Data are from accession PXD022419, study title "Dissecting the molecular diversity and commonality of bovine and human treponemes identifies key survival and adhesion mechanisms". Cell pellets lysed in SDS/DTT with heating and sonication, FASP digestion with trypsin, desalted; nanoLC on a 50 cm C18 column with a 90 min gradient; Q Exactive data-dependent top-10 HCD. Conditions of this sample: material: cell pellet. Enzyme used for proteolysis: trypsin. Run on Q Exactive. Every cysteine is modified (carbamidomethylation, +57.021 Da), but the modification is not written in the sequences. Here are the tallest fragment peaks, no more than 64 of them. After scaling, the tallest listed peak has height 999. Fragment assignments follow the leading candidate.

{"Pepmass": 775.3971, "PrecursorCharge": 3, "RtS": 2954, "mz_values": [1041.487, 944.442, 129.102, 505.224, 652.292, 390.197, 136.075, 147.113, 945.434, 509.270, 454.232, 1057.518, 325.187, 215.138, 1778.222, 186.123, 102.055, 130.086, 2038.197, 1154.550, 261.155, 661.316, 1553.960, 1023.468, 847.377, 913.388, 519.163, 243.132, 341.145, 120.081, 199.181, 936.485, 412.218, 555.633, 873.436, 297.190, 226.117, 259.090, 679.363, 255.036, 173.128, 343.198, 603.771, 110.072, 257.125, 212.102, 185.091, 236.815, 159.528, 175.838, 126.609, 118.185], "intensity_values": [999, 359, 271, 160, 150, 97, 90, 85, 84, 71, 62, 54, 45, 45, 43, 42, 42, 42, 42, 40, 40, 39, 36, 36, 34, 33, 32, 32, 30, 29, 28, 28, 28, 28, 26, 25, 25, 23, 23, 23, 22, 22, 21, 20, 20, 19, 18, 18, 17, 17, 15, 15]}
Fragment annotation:
147.113 → y1 +K
390.197 → y4 +GGE
505.224 → y5 +N[Deamidated]
661.316 → y7 +GV
847.377 → y9 +GE
1041.487 → y11 +PP
1154.550 → y12 +L
186.123 → b2 +GK
944.442 → b10
1057.518 → b11 +L
129.102 → y1-H2O
130.086 → y1-NH3
1023.468 → y11-H2O
226.117 → int. PAG
297.190 → int. KPA
325.187 → int. PAGV
341.145 → int. PGEG
454.232 → int. PAGVE
102.055 → immonium E
Peptide call: GKPAGVETGM[Oxidation]LILPPGEGVN[Deamidated]GGEK, strong, 90%
Chemical formula: C100H166N26O35S
Explained intensity: 68%
Bond coverage: 10 of 23
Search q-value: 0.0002
From protein: DUF1565 domain-containing protein (HMPREF9195_00873, A0AA87NR68)
Residues: 150-173
Precursor neutral mass: 2323.169 Da
Order not shown by the fragments: G1-K2, P3-M10, G16-E17, G18-V19, G21-E23